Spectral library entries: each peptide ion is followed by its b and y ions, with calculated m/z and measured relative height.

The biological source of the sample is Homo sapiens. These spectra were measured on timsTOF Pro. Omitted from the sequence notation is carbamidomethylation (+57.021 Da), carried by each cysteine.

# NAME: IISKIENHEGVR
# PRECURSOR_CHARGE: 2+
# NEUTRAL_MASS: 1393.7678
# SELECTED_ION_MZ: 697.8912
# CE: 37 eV
m/e,rel. int.,label
227.175,316,b2
555.386,546,b5
684.429,734,b6
840.396,999,y7
953.480,580,y8
1081.575,376,y9
1168.607,341,y10
1281.691,495,y11

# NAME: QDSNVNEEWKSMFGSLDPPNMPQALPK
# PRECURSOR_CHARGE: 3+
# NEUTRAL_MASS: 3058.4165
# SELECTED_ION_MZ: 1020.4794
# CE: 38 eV
m/e,rel. int.,label
498.271,489,y9(2+)
544.236,794,b5
546.797,999,y10(2+)
653.398,503,y6
659.289,156,b11(2+)
984.426,390,b17(2+)
995.534,340,y9
1072.537,64,y19(2+)
1092.587,468,y10
1137.058,559,y20(2+)
1207.614,312,y11
1230.539,64,b10
1352.094,64,b24(2+)
1408.673,517,y25(2+)
1652.701,64,b14

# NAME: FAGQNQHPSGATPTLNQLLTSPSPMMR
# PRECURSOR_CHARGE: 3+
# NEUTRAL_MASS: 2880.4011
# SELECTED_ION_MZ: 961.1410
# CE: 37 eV
m/e,rel. int.,label
306.159,647,y2
510.254,516,y9(2+)
548.252,426,b11(2+)
566.796,704,y10(2+)
621.285,647,y5
646.294,450,b6
697.826,491,b14(2+)
718.337,966,y6
744.389,393,y13(2+)
754.368,672,b15(2+)
783.353,532,b7
805.370,581,y7
811.390,90,b16(2+)
843.439,254,y15(2+)
875.419,377,b17(2+)
906.417,720,y8
931.961,827,b18(2+)
988.503,590,b19(2+)
1019.501,410,y9
1039.027,753,b20(2+)
1082.543,999,b21(2+)
1131.069,246,b22(2+)
1132.585,401,y10
1174.585,197,b23(2+)
1196.544,679,b12
1332.155,639,y25(2+)
1507.729,581,b15

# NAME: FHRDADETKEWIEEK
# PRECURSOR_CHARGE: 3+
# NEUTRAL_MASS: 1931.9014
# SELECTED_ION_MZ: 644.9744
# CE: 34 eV
m/e,rel. int.,label
276.155,935,y2
285.135,800,b2
405.198,376,y3
441.236,276,b3
486.712,708,b8(2+)
531.777,723,y8(2+)
556.263,800,b4
615.281,999,b10(2+)
704.361,574,y5
708.321,460,b11(2+)
742.327,539,b6
833.404,609,y6
871.369,652,b7
893.424,64,y14(2+)
972.417,71,b8
1100.512,163,b9
1229.555,142,b10

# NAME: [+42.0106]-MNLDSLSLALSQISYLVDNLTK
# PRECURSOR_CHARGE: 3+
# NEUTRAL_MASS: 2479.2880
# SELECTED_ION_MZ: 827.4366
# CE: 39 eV
m/e,rel. int.,label
288.101,524,b2
401.185,615,b3
475.287,356,y4
516.212,300,b4
590.314,182,y5
603.244,768,b5
647.356,524,y11(2+)
689.383,370,y6
716.328,475,b6
802.467,999,y7
803.360,657,b7
839.475,161,y15(2+)
916.444,391,b8
965.530,314,y8
987.482,147,b9
1052.562,580,y9
1165.646,363,y10

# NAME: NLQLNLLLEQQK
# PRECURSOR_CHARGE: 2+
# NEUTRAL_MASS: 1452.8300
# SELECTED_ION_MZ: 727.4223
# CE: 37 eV
m/e,rel. int.,label
356.193,999,b3
403.230,431,y3
469.277,253,b4
532.273,489,y4
583.320,152,b5
645.357,500,y5
696.404,315,b6
758.441,500,y6
809.488,199,b7
871.525,279,y7
922.572,239,b8
985.568,380,y8
1098.652,286,y9
1179.673,170,b10
1226.710,224,y10
1339.794,228,y11

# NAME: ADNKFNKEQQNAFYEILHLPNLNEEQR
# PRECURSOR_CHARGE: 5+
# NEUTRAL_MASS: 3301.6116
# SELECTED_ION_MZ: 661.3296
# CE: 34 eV
m/e,rel. int.,label
432.220,412,y3
474.233,999,b8(2+)
500.246,636,y8(2+)
561.263,531,y4
576.278,426,b5
602.291,964,b10(2+)
659.313,552,b11(2+)
675.306,391,y5
694.831,880,b12(2+)
818.416,566,b7
902.433,719,y7
914.418,650,b15(2+)
999.485,245,y8
1027.503,405,b17(2+)
1075.517,524,b9
1096.032,538,b18(2+)
1112.569,210,y9
1152.574,349,b19(2+)
1203.575,224,b10